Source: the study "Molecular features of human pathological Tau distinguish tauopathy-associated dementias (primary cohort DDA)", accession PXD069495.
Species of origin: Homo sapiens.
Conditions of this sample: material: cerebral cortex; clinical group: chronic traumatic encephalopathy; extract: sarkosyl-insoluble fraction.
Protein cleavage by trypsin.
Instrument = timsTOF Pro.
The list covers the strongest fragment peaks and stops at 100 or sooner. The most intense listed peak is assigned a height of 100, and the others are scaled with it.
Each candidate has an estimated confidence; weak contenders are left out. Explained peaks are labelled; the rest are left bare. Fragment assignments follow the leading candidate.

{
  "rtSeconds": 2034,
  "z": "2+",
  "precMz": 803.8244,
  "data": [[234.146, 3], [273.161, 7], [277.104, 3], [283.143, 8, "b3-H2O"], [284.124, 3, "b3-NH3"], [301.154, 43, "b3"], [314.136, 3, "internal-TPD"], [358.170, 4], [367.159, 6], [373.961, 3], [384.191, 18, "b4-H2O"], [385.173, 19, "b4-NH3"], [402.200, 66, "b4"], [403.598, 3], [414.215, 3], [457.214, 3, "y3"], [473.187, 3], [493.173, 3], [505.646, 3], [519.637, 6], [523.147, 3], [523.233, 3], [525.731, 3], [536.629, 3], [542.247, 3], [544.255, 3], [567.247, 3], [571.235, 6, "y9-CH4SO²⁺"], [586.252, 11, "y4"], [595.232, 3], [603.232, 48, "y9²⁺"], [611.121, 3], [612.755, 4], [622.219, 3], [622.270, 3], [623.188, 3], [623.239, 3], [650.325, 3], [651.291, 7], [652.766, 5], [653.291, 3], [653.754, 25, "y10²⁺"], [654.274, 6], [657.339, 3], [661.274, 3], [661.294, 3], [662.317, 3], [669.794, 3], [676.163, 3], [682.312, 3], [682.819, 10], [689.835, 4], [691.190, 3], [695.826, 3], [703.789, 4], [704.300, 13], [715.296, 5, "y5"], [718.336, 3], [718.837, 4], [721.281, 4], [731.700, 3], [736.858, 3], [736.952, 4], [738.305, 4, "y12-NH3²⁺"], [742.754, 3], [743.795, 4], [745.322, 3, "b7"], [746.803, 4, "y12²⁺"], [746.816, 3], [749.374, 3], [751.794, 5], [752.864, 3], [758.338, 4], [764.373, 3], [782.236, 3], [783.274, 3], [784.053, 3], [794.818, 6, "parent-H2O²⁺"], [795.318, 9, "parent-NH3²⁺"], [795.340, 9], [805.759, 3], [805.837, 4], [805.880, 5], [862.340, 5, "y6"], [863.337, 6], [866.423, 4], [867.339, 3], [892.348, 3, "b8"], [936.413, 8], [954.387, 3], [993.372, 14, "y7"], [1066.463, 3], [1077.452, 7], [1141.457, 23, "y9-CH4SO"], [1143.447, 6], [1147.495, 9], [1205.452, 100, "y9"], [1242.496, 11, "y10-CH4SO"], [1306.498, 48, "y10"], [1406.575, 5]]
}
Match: NSVTPDMM(ox)EEM(ox)YK
Confidence: 98%
Runners-up: none in contention
Mods: oxidation on M8 and oxidation on M11
Chemical formula: C65H103N15O26S3
Explained intensity: 62%
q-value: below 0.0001
Observed mass: 1605.634 Da
Residues whose order the peaks leave open: S2-V3, P5-D6, M11-K13